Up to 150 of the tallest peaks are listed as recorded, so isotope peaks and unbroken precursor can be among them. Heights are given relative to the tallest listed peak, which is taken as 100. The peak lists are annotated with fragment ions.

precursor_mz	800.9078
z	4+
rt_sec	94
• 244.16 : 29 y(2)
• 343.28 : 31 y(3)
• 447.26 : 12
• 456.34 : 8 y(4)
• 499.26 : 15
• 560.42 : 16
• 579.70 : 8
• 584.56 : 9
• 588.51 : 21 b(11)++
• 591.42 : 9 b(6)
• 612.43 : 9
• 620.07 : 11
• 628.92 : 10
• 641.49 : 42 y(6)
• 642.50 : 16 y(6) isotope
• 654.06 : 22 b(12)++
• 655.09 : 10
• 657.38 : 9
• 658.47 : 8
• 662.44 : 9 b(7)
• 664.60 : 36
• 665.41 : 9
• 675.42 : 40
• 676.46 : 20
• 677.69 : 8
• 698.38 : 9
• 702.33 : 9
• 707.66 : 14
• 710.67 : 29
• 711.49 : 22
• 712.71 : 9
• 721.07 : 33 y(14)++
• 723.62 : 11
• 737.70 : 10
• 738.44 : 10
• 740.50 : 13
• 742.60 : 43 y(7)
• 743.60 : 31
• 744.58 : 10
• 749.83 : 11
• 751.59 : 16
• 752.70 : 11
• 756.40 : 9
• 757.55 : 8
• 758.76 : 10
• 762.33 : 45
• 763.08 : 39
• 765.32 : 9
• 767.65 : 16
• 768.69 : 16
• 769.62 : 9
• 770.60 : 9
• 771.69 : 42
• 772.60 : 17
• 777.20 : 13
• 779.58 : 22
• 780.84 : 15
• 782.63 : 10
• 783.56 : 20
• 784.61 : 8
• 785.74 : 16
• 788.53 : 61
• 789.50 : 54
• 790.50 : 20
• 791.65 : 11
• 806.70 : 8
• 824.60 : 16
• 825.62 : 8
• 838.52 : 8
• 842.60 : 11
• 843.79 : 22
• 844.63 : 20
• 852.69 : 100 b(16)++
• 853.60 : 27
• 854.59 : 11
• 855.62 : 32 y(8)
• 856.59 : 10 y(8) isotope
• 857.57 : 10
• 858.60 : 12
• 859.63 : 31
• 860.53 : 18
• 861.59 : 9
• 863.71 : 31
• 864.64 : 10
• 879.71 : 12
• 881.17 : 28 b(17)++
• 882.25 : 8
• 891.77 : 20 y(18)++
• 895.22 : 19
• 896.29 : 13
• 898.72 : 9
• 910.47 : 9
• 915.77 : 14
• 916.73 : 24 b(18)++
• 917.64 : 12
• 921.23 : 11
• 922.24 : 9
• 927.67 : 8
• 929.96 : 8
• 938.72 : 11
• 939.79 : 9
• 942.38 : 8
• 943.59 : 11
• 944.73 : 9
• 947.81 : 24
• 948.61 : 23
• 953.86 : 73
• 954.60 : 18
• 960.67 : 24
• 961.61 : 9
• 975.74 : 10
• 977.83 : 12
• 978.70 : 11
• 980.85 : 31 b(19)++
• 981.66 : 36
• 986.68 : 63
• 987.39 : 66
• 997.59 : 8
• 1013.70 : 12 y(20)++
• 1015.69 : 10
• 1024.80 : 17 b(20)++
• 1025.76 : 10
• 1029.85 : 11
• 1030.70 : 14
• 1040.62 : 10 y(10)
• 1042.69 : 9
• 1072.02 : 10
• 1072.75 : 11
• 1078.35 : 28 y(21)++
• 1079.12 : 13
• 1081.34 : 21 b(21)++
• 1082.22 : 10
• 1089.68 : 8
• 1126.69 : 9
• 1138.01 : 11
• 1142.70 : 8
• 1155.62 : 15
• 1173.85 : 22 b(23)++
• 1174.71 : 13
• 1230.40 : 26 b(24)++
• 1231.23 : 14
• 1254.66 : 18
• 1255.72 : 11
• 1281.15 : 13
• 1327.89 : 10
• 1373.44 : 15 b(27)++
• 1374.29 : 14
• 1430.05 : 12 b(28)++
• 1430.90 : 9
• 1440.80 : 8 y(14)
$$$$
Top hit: HIGPDAAQQQEMLNAVGAESLNALTGQIVPK
Probability: 99%
Chemical formula: C137H226N40O46S
Precursor error: -8.6 ppm
Bond coverage: 18 of 30
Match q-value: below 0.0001
Observed mass: 3199.602 Da
Residues the ladder does not order: H1-A6, N14-V16, N22-A23, G26-Q27, P30-K31

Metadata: The proteins had been digested by trypsin. The mass spectrometer used for acquisition was LTQ Orbitrap Velos. MS2 resolution: low (0.5 m/z tolerance).